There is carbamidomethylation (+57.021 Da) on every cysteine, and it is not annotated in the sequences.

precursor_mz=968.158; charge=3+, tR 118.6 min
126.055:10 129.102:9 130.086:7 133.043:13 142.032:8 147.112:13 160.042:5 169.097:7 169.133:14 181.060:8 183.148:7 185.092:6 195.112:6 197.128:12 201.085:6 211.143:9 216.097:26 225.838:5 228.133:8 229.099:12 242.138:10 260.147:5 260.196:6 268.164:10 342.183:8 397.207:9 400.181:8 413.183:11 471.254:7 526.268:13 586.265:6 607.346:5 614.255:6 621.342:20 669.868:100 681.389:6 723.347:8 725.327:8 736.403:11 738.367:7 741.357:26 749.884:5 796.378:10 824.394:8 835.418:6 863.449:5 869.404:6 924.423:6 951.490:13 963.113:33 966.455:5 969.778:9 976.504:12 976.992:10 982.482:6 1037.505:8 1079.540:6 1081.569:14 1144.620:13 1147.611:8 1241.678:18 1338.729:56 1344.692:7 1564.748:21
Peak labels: [(147.112, "y1 +K"), (260.196, "y2 +L"), (863.449, "y7"), (1144.620, "y10 +PAL"), (1241.678, "y11 +P"), (621.342, "y11²⁺"), (1338.729, "y12 +P"), (669.868, "y12²⁺"), (749.884, "y13²⁺ +C"), (976.504, "y18²⁺"), (1081.569, "y20²⁺ +PL"), (216.097, "b2 +SQ"), (400.181, "b4 +PS"), (741.357, "b7 +PML"), (951.490, "b9 +PL"), (1147.611, "b11 +PV"), (1564.748, "b15"), (129.102, "y1-H2O"), (130.086, "y1-NH3"), (723.347, "b7-H2O"), (169.097, "int PA"), (169.133, "int PV-CO"), (183.148, "int LP-CO"), (185.092, "int PS"), (195.112, "int PP"), (197.128, "int PV"), (201.085, "int AE"), (211.143, "int LP"), (229.099, "int PM"), (268.164, "int PVA"), (342.183, "int PML"), (397.207, "int PVAE"), (413.183, "int PSPM"), (526.268, "int PSPML"), (607.346, "int PLPVAE"), (614.255, "int PVAEGC"), (133.043, "imm C(cam)")]
Best match: SQPSPMLPLPVAEGCPPPALTEEMLLK (90%)
Modifications: only the fixed ones
Chemical formula: C129H212N30O39S3
Theoretical neutral mass: 2901.4690 Da
Intensity explained: 71%
Bonds covered: 12 of 26
From protein: INO80 complex subunit B (INO80B, Q9C086)
Species: Homo sapiens
Measured neutral mass: 2901.452 Da

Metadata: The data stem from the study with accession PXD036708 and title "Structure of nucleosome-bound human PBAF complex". The sample is from Homo sapiens. Conditions of this sample: strain: Expi293F; material: purified recombinant PBAF complex bound to acetylated nucleosome; treatment: DSS cross-linking with ADP-BeF3. The proteins were cleaved with trypsin. For these measurements the instrument was Q Exactive and fragmentation was done by HCD.